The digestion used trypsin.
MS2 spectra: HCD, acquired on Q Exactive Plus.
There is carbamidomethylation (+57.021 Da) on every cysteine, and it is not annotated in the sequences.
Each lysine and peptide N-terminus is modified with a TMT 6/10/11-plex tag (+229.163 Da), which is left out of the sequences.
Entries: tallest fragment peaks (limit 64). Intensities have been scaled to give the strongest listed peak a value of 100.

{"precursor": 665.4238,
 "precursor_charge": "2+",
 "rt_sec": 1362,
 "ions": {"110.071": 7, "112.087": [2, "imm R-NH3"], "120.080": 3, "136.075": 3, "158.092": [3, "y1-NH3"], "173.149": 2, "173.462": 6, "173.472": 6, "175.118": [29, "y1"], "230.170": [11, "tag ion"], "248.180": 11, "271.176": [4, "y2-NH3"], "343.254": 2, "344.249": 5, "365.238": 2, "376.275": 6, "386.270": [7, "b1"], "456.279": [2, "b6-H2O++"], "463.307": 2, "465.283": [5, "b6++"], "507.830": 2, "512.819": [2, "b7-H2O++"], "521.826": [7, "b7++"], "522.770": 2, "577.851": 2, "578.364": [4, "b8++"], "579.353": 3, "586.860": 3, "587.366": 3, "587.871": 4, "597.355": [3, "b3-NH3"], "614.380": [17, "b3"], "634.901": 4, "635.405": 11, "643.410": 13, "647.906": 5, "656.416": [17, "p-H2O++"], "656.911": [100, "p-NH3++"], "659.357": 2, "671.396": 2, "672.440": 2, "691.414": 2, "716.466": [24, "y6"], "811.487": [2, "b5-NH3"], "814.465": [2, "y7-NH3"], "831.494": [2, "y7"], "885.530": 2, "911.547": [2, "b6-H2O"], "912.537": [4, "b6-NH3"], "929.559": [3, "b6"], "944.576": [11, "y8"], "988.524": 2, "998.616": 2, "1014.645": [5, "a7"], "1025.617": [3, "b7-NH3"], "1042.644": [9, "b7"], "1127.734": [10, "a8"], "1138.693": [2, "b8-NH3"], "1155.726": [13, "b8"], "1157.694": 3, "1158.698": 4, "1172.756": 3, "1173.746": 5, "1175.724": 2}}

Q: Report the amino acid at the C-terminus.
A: Arginine, i.e. R.

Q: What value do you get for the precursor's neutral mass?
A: Computed: 1328.833 Da. Method: (m/z − 1.00728) × 2.

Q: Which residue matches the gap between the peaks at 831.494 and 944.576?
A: A difference of 113.082 is observed; it matches leucine or isoleucine (L/I), residue mass 113.084.

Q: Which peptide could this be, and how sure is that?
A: {"RLDTLTLLR": "99%"}

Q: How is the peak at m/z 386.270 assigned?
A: What appears at m/z 386.270 is b1, namely the first residue (R), charge 1+.